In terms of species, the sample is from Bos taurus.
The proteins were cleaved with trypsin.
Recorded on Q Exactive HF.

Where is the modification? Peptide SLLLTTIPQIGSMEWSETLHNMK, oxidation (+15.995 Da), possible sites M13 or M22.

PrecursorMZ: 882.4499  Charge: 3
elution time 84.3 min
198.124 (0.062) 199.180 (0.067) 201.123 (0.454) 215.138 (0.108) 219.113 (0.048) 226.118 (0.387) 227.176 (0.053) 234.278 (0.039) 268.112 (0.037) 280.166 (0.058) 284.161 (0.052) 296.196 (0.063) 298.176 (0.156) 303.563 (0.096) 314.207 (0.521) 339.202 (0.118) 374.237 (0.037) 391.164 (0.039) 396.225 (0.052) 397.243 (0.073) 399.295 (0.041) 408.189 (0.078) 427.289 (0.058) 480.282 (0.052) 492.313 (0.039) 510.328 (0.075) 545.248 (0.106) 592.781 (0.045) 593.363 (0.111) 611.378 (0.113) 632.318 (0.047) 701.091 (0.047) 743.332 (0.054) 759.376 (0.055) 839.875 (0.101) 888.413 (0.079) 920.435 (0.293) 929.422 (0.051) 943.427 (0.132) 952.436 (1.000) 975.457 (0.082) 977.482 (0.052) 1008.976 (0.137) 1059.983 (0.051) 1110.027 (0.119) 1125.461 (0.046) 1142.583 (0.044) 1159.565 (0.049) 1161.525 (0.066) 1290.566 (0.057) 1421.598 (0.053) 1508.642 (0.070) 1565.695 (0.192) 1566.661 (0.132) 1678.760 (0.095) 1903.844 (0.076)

The fragment evidence, y4+ at 545.248, y7+ at 888.413 and y8+ at 975.457, agrees with M22 but not with M13. The modification is placed on M22, which gives SLLLTTIPQIGSMEWSETLHNM[+15.9949]K.

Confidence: 99%
Assignments: 408.189 -> y3+ | 545.248 -> y4+ | 759.376 -> y6+ | 888.413 -> y7+ | 975.457 -> y8+ | 1161.525 -> y9+ | 1290.566 -> y10+ | 1421.598 -> y11+ | 1508.642 -> y12+ | 1565.695 -> y13+ | 1678.760 -> y14+ | 839.875 -> y14++ | 1903.844 -> y16+ | 952.436 -> y16++ | 1008.976 -> y17++ | 1110.027 -> y19++ | 201.123 -> b2+ | 314.207 -> b3+ | 427.289 -> b4+ | 391.164 -> y3-NH3+ | 920.435 -> y16-CH4SO++ | 943.427 -> y16-H2O++ | 296.196 -> b3-H2O+ | 510.328 -> b5-H2O+ | 611.378 -> b6-H2O+ | 399.295 -> a4+ | 198.124 -> PQ-CO internal | 199.180 -> LL-CO internal | 215.138 -> LT internal | 226.118 -> PQ internal | 227.176 -> LL internal | 339.202 -> IPQ internal | 396.225 -> PQIG internal